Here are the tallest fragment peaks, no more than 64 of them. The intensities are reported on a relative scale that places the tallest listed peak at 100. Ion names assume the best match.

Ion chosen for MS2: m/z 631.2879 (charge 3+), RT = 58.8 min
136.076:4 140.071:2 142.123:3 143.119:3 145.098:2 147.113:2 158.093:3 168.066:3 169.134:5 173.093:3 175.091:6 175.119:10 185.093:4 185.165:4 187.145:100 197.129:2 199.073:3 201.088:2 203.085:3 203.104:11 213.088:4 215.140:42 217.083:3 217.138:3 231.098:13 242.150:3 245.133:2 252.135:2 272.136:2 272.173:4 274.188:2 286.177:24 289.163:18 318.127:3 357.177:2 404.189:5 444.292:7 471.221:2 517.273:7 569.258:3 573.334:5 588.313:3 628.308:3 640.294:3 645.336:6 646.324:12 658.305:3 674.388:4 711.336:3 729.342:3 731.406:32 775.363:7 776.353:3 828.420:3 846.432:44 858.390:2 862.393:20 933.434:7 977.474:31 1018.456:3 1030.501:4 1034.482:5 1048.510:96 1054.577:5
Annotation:
y1: 175.119
y2: 289.163
y3: 404.189
y4: 517.273
y5: 646.324
y6: 775.363
y7: 862.393
y8: 933.434
y9: 1034.482
b2: 231.098
b3: 318.127
b7: 658.305
b8: 729.342
b9: 858.390
y1-NH3: 158.093
y2-NH3: 272.136
y5-H2O: 628.308
b2-H2O: 213.088
b6-H2O: 569.258
b7-H2O: 640.294
b8-H2O: 711.336
a2: 203.104
internal SPAT: 357.177
Proposed sequence: TESPATAAETASEELDNR
Est. probability: 0.99
PTMs: none
Monoisotopic mass: 1890.8443 Da
Cleavages seen: 13 of 17
From protein: Structural maintenance of chromosomes protein 4 (SMC4, Q9NTJ3)
Position in protein: 39-56
Organism: Homo sapiens

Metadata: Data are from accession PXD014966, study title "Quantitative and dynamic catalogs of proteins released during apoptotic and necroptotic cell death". The sample was sourced from Homo sapiens. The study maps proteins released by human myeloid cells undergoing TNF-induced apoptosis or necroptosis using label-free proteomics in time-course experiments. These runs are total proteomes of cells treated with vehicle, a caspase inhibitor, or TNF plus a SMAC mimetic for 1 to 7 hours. Urea denaturation and sonication, DTT reduction, iodoacetamide alkylation, LysC/trypsin overnight digestion, C18 StageTip cleanup; label-free LC-MS/MS on Orbitrap instruments. Conditions of this sample: time: 7 h; method: label-free. Digest: trypsin. The spectra were recorded with HCD fragmentation.